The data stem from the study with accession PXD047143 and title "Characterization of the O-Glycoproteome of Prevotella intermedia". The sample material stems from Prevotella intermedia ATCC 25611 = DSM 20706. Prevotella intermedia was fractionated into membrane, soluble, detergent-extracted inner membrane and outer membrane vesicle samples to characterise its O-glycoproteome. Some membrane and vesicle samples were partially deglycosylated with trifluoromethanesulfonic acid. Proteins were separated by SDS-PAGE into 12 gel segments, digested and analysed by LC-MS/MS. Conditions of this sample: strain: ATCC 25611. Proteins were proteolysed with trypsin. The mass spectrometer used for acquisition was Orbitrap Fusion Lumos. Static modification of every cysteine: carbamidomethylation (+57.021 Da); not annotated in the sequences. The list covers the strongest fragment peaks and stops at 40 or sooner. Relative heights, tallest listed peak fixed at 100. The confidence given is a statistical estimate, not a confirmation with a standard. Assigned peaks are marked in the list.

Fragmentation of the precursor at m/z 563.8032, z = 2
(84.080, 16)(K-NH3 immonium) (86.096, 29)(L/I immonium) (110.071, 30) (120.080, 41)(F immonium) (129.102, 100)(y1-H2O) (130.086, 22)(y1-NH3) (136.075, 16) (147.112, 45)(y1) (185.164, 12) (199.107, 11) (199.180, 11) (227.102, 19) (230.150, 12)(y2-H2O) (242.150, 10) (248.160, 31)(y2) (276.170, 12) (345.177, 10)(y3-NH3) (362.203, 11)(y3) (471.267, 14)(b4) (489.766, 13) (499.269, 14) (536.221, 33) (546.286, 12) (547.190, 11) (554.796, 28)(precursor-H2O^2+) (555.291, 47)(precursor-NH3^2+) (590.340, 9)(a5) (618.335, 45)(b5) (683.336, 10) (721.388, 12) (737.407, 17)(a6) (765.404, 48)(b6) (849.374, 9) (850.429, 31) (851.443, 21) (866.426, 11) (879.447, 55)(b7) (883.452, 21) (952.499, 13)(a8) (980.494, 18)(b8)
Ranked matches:
* RLSNFFNTK [0.99]
PTMs: none; Molecular formula: C51H79N15O14; Monoisotopic mass: 1125.5931 Da; Error: -1.1 ppm; Intensity explained: 66%; Cleavages seen: 5 of 8; Observed mass: 1125.592 Da; Order taken from the database: R1-N4